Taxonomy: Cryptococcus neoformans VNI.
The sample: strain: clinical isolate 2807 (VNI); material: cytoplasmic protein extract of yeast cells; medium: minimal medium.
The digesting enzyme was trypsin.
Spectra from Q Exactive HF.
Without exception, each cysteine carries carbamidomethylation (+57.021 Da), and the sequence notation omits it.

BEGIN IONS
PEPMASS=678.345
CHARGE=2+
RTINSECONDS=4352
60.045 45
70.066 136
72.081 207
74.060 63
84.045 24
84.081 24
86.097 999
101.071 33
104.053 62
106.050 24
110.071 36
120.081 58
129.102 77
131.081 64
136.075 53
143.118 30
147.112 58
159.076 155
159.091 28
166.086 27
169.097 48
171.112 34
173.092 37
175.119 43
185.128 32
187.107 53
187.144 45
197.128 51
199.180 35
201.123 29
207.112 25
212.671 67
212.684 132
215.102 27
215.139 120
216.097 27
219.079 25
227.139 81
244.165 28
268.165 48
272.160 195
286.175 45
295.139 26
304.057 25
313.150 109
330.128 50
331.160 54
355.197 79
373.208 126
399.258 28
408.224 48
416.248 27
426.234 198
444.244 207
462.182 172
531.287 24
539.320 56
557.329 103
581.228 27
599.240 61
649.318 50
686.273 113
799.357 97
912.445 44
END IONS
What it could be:
1. SAITAIISHPDGSS (99%)
Modifications: none
Elemental formula: C57H94N16O22
Monoisotopic mass: 1354.6729 Da
Matched intensity: 68%
Taxon: Cryptococcus neoformans
Residues whose order the peaks leave open: S1-A2, P10-S13
Peaks accounted for: 106.050 [y1+], 462.182 [y5+], 599.240 [y6+], 686.273 [y7+], 799.357 [y8+], 912.445 [y9+], 159.076 [b2+], 272.160 [b3+], 373.208 [b4+], 444.244 [b5+], 557.329 [b6+], 581.228 [y6-H2O+], 355.197 [b4-H2O+], 426.234 [b5-H2O+], 539.320 [b6-H2O+], 60.045 [a1+], 131.081 [a2+], 244.165 [a3+], 416.248 [a5+], 173.092 [internal TA], 185.128 [internal AI], 187.144 [internal IT-CO], 197.128 [internal IT-H2O], 201.123 [internal IS], 215.139 [internal IT], 268.165 [internal AIT-H2O], 286.175 [internal AIT], 399.258 [internal ITAI], 70.066 [Imm-P], 74.060 [Imm-T], 86.097 [Imm-L/I], 110.071 [Imm-H]